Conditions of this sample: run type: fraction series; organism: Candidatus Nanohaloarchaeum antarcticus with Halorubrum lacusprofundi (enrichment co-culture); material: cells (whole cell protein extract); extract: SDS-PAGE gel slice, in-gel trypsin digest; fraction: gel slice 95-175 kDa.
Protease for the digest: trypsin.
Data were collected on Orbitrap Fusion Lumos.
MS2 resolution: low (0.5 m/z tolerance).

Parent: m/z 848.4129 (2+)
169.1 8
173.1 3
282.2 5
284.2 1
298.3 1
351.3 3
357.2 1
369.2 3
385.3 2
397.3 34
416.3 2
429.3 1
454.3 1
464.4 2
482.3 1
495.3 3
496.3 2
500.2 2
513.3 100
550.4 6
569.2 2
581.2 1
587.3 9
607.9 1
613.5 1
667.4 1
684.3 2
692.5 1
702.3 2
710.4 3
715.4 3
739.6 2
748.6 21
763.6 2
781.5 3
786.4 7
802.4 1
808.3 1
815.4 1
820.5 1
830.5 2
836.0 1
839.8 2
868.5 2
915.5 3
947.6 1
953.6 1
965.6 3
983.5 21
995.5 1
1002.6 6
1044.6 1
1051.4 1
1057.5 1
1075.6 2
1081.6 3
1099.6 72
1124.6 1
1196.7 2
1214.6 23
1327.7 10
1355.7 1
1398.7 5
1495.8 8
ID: SIPALDPSEASDPPGSR (very high)
Modified residues: none | Chemical formula: C71H114N20O28 | Error: +0.1 ppm | Intensity explained: 68% | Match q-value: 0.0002 | Residues whose order the peaks leave open: S1-I2, S11-D12, P14-R17
Annotation:
  173.1 a(2)
  351.3 b(4)-18
  369.2 b(4)
  416.3 y(4)
  495.3 y(5)-18
  513.3 y(5)
  550.4 y(11)^2+
  715.4 y(7)
  739.6 y(15)-18^2+
  748.6 y(15)^2+
  781.5 b(8)
  786.4 y(8)
  915.5 y(9)
  1002.6 y(10)
  1081.6 y(11)-18
  1099.6 y(11)
  1196.7 y(12)-18
  1214.6 y(12)
  1327.7 y(13)
  1398.7 y(14)
  1495.8 y(15)